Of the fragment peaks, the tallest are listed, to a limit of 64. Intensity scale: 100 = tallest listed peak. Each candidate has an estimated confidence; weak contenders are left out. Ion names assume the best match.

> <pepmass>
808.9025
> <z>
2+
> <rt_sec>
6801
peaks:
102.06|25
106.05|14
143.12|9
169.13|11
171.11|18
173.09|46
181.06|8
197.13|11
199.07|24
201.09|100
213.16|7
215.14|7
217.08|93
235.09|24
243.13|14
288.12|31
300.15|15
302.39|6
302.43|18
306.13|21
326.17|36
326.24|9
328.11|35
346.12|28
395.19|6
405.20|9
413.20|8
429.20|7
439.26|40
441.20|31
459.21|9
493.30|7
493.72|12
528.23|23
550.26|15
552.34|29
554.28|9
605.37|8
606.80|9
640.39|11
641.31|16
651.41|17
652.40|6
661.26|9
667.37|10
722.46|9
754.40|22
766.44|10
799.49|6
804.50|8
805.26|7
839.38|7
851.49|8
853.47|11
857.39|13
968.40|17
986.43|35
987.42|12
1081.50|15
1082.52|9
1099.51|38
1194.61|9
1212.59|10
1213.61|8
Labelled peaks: 201.09 [internal AE], 217.08 [b2], 173.09 [internal AE-CO], 439.26 [internal PVEL], 1099.51 [b10], 326.17 [internal PVE], 986.43 [b9], 328.11 [b3-H2O], 288.12 [y3-H2O], 441.20 [b4-H2O], 552.34 [internal PVELL], 346.12 [b3], 102.06 [a1], 199.07 [b2-H2O], 235.09 [y2], 528.23 [b5-H2O], 306.13 [y3], 171.11 [internal VA], 651.41 [internal PVELLV], 1081.50 [b10-H2O], 300.15 [internal VAE], 106.05 [y1], 243.13 [internal EL], 857.39 [b8], 197.13 [internal PV], 169.13 [internal PV-CO], 1212.59 [b11], 326.24 [internal LLV], 459.21 [b4], 661.26 [b6], 143.12 [internal VA-CO], 405.20 [y4], 213.16 [internal LV], 215.14 [internal EL-CO], 839.38 [b8-H2O]
Putative peptide: ESELSDPVELLVAES, secure, 99%
Modified residues: none
Formula: C69H113N15O29
Precursor mass error: +4.7 ppm
Protein: Alpha-1B-glycoprotein (A1BG, P04217)
Position in protein: 481-495
Taxon: Homo sapiens
Precursor neutral mass: 1615.790 Da
Peptide ends: one end was not made by the enzyme
Order not fixed by the main ion series: E1-S2, S5-D6, P7-V8

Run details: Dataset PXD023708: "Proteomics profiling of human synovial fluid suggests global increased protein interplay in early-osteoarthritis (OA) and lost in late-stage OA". The origin of the sample is Homo sapiens. Sample details: material: synovial fluid; clinical group: knee osteoarthritis. The sample was digested using trypsin. Instrument: Q Exactive HF-X, HCD.